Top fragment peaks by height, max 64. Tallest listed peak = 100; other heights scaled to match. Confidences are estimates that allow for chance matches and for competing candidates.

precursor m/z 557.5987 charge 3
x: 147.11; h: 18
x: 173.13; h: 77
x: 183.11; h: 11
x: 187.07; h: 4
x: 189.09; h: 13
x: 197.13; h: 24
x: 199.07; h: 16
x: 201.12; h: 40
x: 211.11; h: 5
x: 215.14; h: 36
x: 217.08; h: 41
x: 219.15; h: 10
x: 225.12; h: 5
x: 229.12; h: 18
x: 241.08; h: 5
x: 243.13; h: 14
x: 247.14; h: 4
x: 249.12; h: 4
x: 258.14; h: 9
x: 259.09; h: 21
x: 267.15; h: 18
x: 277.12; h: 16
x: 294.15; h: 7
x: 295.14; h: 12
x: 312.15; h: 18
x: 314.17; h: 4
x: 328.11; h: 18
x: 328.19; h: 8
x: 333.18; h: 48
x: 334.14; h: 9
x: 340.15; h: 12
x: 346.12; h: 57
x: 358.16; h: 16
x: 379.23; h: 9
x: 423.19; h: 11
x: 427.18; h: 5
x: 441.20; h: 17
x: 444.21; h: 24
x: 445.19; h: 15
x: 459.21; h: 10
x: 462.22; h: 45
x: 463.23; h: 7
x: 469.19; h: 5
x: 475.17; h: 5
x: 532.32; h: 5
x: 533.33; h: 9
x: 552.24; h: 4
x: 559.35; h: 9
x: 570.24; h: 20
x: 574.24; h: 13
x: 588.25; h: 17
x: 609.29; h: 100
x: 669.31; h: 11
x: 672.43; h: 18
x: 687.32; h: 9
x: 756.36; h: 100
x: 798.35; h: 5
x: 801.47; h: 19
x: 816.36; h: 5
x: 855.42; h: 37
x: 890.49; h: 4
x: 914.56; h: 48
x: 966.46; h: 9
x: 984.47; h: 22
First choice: EISEEVEVFFEGEK
How sure: 99%
Modifications: none
Chemical formula: C75H111N15O28
Theoretical neutral mass: 1669.7723 Da
Error: +1.2 ppm
Explained intensity: 73%
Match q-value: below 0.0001
Protein: Uncharacterized protein (Bd2573, Q6MK40)
Organism: Bdellovibrio bacteriovorus
Measured neutral mass: 1669.774 Da
Residues the ladder does not order: E1-I2, S3-E4, G12-E13
Labelled peaks:
mz,ion
147.11,y1
187.07,int EG
189.09,int SE-CO
199.07,int SE-H2O
211.11,int EV-H2O
215.14,a2
217.08,int SE
219.15,int VF-CO
225.12,b2-H2O
229.12,int EV
241.08,int EE-H2O
243.13,b2
247.14,int VF
249.12,int FE-CO
258.14,y2-H2O
259.09,int EE
267.15,int FF-CO
277.12,int FE
295.14,int FF
312.15,b3-H2O
328.11,int SEE-H2O
328.19,int VEV
333.18,y3
334.14,int FEG
340.15,int EEV-H2O
346.12,int SEE
358.16,int EEV
441.20,b4-H2O
444.21,y4-H2O
445.19,y4-NH3
459.21,b4
462.22,y4
570.24,b5-H2O
588.25,b5
609.29,y5
669.31,b6-H2O
687.32,b6
756.36,y6
798.35,b7-H2O
816.36,b7
855.42,y7
966.46,y8-H2O
984.47,y8
Likely also present: TVLEIAELVK, charge 2, m/z 557.84; its peaks: b2 201.12, y5 559.35, y6 672.43, y7 801.47, y8 914.56

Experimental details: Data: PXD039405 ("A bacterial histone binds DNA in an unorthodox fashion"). Conditions of this sample: organism: Bdellovibrio bacteriovorus; material: cells; extract: whole cell extract; method: Q Exactive, HCD, 120 min gradient. Protease: trypsin. The peptide ions were fragmented by HCD.